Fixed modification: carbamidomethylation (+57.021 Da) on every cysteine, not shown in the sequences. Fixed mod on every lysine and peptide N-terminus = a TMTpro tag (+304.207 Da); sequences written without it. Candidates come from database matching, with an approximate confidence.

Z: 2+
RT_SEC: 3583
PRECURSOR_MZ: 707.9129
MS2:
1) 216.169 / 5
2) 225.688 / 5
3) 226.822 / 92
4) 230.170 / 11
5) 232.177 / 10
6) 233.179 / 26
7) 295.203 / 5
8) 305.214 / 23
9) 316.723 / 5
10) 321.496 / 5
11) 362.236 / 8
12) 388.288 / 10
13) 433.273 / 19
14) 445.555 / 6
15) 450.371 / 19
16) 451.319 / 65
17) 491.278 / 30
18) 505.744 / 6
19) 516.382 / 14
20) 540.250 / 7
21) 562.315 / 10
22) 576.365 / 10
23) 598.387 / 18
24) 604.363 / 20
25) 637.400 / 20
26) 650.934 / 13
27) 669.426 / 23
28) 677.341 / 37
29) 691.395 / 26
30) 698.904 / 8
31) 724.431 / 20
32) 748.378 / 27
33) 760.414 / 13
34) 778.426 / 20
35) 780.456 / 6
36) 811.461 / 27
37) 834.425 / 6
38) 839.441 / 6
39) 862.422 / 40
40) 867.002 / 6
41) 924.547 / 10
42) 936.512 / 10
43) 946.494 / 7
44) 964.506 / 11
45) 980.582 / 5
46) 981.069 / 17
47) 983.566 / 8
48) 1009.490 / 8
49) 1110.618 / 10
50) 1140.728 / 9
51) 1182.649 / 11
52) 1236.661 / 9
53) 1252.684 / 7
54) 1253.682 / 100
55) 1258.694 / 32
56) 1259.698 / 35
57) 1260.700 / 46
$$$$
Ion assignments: 451.32 [y1], 637.40 [y2], 724.43 [y3], 811.46 [y4], 924.55 [y5], 362.24 [b1], 491.28 [b2], 604.36 [b3], 691.40 [b4], 778.43 [b5], 964.51 [b6], 760.41 [b5-H2O], 946.49 [b6-H2O], 576.37 [a3], 936.51 [a6], 698.90 [p-H2O++], 305.21 [whole tag]
Proposed peptides:
1) GEISSWK [99%]
Mods: only the fixed ones
Theoretical neutral mass: 1413.8113 Da
Mass error: -0.0 ppm
Intensity explained: 31%
Backbone bonds with an ion: 6 of 6
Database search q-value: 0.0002
Neutral mass: 1413.811 Da

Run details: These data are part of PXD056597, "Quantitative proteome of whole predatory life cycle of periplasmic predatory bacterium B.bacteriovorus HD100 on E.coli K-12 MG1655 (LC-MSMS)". Biological source: Bdellovibrio bacteriovorus HD100. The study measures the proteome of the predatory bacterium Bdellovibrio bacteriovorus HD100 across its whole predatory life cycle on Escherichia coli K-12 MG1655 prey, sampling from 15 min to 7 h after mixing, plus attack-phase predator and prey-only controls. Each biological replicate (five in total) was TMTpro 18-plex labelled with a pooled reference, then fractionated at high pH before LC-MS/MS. Conditions of this sample: strain: HD100 and K-12 MG1655; material: cell pellet; genotype: wild type; medium: Ca/HEPES buffer. Proteolytic enzyme: trypsin. The instrument was Orbitrap Fusion Lumos.